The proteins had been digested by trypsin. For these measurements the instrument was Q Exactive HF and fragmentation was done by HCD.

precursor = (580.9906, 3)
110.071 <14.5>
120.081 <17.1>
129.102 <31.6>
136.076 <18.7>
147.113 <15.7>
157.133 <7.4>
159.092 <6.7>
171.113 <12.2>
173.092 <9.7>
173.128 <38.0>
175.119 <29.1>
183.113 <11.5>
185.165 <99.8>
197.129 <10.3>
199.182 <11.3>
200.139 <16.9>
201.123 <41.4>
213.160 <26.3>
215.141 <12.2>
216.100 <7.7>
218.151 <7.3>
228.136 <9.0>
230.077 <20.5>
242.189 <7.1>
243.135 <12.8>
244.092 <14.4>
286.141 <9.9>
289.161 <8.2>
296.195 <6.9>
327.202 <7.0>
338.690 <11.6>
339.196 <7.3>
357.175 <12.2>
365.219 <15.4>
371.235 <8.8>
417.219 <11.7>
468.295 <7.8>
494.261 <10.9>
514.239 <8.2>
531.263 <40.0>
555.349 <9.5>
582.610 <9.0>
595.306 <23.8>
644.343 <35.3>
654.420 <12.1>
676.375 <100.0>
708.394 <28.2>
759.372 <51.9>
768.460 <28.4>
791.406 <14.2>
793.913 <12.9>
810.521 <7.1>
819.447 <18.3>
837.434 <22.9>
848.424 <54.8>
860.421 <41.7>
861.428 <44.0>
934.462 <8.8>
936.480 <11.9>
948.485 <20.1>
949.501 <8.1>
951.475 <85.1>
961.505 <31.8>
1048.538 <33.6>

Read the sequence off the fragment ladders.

Converting the precursor at m/z 580.9906 (3+) to neutral mass gives 1739.950 Da.

Series: y; read from: C-terminus; start: water plus a proton (19.018):
y1 175.119: +156.101 = R
y2 289.161: +114.042 = N
y3 417.219: +128.058 = Q
y4 531.263: +114.044 = N
y5 644.343: +113.080 = L/I
y6 759.372: +115.029 = D
y7 860.421: +101.049 = T
Remainder from the last y ion to MH+: 880.54 = an open gap

Stepping through the b ions from the N-terminus, beginning from a proton (1.007):
b2 242.189: +241.182 = tentatively K + L/I, order unknown
b? 555.349: +313.160 = an open gap
b? 654.420: +99.071 = V
b? 768.460: +114.040 = N

Across the two ladders, b 768.460 to the complement of y 860.421: 113.08 = L/I

These steps get as far as [241.182][313.160]VNLTDLNQNR, leaving the gaps open. L stands for leucine or isoleucine, which have the same mass.

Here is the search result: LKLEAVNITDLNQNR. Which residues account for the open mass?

LK accounts for the 241.182 gap (calc. 241.179).
LEA accounts for the 313.160 gap (calc. 313.164).
The whole peptide comes to 1739.953 Da, against 1739.950 measured.

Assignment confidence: 99%
Peak identities: 759.372 y6, 861.428 y7 13C, 860.421 y7, 531.263 y4, 644.343 y5, 175.119 y1, 768.460 b7, 654.420 b6, 417.219 y3, 555.349 b5, 289.161 y2, 514.239 y4-17, 242.189 b2, 327.202 int VNI